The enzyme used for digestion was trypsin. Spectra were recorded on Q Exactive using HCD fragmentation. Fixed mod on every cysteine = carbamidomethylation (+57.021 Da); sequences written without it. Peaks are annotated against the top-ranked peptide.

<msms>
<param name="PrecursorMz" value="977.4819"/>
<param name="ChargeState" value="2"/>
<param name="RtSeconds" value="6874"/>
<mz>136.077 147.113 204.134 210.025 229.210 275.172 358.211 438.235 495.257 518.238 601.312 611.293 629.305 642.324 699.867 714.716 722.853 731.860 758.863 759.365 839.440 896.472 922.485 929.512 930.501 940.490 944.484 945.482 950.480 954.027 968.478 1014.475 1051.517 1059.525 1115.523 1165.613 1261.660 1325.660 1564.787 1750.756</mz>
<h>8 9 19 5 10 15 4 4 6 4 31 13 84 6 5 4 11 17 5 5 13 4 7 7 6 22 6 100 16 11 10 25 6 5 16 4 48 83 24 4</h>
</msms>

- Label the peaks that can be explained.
  y1 +K at 147.113; y2 +G at 204.134; y3 +A at 275.172; y4 +Y at 438.235; y5 +G at 495.257; y6 +F at 642.324; y9 +PQM[+15.9949] at 1014.475; y10 +T at 1115.523; y12 +PI at 1325.660; y13^2 +H at 731.860; b6 at 629.305; b8 +PI at 839.440; b9 +T at 940.490; b11 +PQ at 1165.613; b14^2 +M[+15.9949]FG at 758.863; y9-CH4SO at 950.480; y10-CH4SO at 1051.517; y12-CH4SO at 1261.660; y13-CH4SO^2 at 699.867; y13-H2O^2 at 722.853; b6-H2O at 611.293; b9-H2O at 922.485; a6 at 601.312; p-CH4SO^2 at 945.482; p-H2O^2 at 968.478; Imm-Y at 136.077; b14^2 iso1 at 759.365

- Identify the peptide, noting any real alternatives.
  YGLSAHPITPQM[+15.9949]FGYAGK
Probability: 99%

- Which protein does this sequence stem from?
  Sterol carrier protein 2 (Scp2, P32020), residues 151 to 168.

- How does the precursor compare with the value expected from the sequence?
  The calculated value is m/z 977.4800, and the resulting error is +1.9 ppm.

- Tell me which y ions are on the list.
  y1, y2, y3, y4, y5, y6, y9, y10, y12 and y13.